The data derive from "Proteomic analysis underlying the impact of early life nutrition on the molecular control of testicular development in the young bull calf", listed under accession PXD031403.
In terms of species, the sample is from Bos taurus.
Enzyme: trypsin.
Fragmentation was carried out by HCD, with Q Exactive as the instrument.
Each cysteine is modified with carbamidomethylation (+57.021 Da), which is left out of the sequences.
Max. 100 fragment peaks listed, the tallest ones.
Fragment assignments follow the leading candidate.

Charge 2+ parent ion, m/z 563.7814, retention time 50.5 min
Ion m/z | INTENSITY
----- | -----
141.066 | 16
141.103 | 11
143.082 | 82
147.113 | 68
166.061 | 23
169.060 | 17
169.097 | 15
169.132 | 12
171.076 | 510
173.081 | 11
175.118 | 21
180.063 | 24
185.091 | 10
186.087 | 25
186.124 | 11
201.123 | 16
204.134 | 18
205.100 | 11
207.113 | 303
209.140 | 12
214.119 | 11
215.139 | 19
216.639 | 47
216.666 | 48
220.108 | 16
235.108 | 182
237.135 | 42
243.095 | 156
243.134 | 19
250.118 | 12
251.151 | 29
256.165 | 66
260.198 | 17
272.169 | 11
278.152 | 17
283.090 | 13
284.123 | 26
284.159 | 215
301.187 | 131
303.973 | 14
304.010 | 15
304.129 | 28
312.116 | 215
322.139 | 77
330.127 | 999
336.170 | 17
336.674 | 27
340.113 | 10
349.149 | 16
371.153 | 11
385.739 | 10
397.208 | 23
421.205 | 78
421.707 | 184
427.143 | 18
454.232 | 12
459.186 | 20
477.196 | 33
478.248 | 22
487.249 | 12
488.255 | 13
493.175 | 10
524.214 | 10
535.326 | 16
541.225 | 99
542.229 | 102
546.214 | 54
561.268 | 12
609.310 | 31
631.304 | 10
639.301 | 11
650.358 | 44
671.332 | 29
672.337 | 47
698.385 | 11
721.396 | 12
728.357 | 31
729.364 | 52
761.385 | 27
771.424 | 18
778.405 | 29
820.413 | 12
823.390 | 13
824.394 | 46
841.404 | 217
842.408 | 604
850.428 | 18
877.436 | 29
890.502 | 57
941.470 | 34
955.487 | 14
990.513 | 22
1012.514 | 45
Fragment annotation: 147.113 (y1), 169.060 (b2-NH3), 186.087 (b2), 260.198 (y2), 349.149 (b3), 535.326 (y4), 650.358 (y5), 761.385 (y6-NH3), 778.405 (y6), 941.470 (y7)
Rank 1: ANYQDFQLK
ID confidence: 0.90
Elemental formula: C51H75N13O16
Calculated monoisotopic mass: 1125.5455 Da
Precursor error: +2.5 ppm
Bonds covered: 6 of 8
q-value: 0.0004
Protein's organism: Bos taurus